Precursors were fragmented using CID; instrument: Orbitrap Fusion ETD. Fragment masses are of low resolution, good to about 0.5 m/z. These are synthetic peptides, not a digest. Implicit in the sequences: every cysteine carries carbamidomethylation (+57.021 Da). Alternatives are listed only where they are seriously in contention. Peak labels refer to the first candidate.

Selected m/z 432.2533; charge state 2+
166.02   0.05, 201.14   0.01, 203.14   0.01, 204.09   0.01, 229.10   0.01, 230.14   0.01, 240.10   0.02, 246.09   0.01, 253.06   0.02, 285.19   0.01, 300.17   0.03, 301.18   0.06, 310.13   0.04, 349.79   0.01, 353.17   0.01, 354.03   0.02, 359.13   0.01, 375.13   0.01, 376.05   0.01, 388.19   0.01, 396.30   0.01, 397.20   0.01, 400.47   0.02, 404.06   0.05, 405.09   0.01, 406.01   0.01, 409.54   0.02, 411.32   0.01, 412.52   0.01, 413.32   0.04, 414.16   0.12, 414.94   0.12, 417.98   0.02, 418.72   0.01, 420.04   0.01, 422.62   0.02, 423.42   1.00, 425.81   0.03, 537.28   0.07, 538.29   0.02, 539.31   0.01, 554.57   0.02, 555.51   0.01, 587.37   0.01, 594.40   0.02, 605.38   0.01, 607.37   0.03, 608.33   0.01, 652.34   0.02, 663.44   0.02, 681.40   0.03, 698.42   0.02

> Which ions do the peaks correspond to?
y1 (166.02); y3 (310.13); y6 (607.37); b5 (554.57); b7 (698.42); b5-NH3 (537.28); b7-NH3 (681.40); a4 (413.32); b5-NH3 iso1 (538.29); y6 iso1 (608.33)

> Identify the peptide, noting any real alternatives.
QKLALGSF 0.99